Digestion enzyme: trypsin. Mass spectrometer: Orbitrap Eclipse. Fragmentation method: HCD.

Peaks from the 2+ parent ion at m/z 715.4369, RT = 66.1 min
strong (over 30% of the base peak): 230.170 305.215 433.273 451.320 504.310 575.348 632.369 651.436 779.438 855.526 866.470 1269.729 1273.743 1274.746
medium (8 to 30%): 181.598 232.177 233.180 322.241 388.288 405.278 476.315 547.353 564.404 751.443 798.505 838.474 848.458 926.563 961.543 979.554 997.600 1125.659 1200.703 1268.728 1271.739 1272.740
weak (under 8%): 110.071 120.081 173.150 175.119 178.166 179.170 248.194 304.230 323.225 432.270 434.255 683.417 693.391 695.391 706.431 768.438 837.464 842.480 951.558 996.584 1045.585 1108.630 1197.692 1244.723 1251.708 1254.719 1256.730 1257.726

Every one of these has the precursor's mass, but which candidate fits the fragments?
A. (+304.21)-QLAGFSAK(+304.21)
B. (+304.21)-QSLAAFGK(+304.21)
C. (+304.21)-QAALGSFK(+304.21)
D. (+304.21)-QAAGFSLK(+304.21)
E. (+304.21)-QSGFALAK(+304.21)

D.

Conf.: near certain, 99%
Peak identities: imm. F 120.081 | cleaved tag 305.215 | a1 405.278 | b1 433.273 | y1 451.320 | a2 476.315 | b2 504.310 | a3 547.353 | y2 564.404 | b3 575.348 | b4 632.369 | y3 651.436 | prec-H2O(2+) 706.431 | a5 751.443 | b5 779.438 | y4 798.505 | a6 838.474 | b6-H2O 848.458 | y5 855.526 | b6 866.470 | y6 926.563 | a7 951.558 | b7-H2O 961.543 | b7 979.554 | y7 997.600